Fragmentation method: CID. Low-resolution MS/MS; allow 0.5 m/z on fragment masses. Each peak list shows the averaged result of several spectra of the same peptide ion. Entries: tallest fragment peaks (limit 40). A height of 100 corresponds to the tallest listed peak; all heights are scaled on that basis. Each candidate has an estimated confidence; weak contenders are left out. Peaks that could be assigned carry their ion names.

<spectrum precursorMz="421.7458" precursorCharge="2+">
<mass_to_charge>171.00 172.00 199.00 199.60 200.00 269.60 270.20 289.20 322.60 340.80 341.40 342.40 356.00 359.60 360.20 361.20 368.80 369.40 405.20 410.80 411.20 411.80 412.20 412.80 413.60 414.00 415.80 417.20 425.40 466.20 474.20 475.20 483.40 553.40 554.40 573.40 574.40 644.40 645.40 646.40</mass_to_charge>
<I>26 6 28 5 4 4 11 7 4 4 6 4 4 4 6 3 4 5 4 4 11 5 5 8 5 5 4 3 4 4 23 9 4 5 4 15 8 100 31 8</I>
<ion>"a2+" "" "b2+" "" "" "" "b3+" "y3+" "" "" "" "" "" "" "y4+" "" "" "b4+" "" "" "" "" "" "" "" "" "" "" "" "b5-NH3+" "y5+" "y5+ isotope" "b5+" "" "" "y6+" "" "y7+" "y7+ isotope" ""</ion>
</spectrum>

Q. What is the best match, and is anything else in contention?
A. VVAVNAGGR, probability 99%

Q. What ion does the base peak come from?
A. The annotation at m/z 644.40 is y7+, which stands for the last 7 residues (AVNAGGR), charge 1+.

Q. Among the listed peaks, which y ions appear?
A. y3, y4, y5, y6 and y7.

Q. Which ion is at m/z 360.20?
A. m/z 360.20, ion y4+, the last 4 residues (AGGR), charge 1+.

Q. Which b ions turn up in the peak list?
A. b2, b3, b4 and b5.